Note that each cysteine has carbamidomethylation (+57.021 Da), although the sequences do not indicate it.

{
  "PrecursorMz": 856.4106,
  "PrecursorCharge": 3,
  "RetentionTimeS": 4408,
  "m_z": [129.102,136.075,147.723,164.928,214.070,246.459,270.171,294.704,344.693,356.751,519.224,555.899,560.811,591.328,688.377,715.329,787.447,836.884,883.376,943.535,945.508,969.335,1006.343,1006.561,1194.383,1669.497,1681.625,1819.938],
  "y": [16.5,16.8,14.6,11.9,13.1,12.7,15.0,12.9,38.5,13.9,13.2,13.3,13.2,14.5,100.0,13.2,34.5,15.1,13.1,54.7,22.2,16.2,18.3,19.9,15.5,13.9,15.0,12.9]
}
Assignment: ISDSDISDYEVDDGIGVVPPVGYR [0.60]
Annotated peaks:
136.075: immonium Y
344.693: y6²⁺
591.328: y5
688.377: y6
787.447: y7
943.535: y9

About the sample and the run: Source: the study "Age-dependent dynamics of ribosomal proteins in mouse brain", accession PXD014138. This sample is of Mus musculus origin. Recorded for this sample: strain: CD-1 IGS. The digestion used trypsin. Instrument: Orbitrap Fusion.